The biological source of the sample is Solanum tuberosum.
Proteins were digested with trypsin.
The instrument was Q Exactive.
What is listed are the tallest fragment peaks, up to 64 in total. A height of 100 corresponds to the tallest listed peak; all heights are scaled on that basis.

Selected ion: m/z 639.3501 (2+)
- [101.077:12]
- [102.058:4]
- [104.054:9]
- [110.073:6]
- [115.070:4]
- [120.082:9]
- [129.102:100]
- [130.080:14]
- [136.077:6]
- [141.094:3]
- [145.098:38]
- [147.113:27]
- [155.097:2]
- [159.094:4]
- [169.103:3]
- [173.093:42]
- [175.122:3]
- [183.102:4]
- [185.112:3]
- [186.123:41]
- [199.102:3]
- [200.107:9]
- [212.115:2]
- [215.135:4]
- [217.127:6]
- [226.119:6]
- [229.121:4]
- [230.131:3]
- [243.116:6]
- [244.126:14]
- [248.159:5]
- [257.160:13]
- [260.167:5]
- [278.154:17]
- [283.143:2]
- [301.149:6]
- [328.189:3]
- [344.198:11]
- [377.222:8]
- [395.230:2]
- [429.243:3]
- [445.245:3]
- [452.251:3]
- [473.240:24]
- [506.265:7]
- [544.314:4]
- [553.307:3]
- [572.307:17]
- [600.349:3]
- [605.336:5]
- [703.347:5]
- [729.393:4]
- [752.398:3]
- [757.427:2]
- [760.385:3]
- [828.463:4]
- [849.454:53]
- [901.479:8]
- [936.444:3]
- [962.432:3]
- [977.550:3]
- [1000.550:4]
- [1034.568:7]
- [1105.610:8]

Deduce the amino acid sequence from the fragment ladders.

Charge 2+ and m/z 639.3501 put the neutral mass of the precursor at 1276.686 Da.

Series: y; read from: C-terminus; start: water plus a proton (19.018):
y1 147.113: +128.095 = K
y2 278.154: +131.041 = M
y3 377.222: +99.068 = V
y4 506.265: +129.043 = E
y5 605.336: +99.071 = V
y6 752.398: +147.062 = F
y7 849.454: +97.056 = P
y8 977.550: +128.096 = K
y9 1034.568: +57.018 = G
y10 1105.610: +71.042 = A
From the final y ion to the whole peptide (MH+): 172.08 = a gap that fits A + T (order open)

Reading the b ions from the N-terminus, with a proton (1.007) as the start:
b2 173.093: +172.086 = a gap that fits A + T (order open)
b3 244.126: +71.033 = A
b4 301.149: +57.023 = G
b5 429.243: +128.094 = K
b ion 901.479: +472.236 = unidentified residues
b ion 1000.550: +99.071 = V
The last b ion falls 259.13 short of MH+ minus water, which corresponds to a gap that fits K + M (order open)

What the steps support is [gap 172.086]AGKPFVEVMK; they leave the rest open.

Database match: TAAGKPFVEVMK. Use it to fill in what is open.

172.086: TA, 172.085 by calculation
The whole peptide comes to 1276.685 Da, against 1276.686 measured.

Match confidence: near certain, 99%
Peak identities:
104.054 M immonium
120.082 F immonium
129.102 y1-H2O
145.098 a2
147.113 y1
173.093 b2
186.123 int GK
226.119 b3-H2O
244.126 b3
257.160 int AGK
278.154 y2
283.143 b4-H2O
301.149 b4
328.189 int VEV
344.198 int PFV
377.222 y3
429.243 b5
473.240 int PFVE
506.265 y4
553.307 y10++
572.307 int PFVEV
605.336 y5
703.347 int PFVEVM
752.398 y6
849.454 y7
901.479 b9
977.550 y8
1000.550 b10
1034.568 y9
1105.610 y10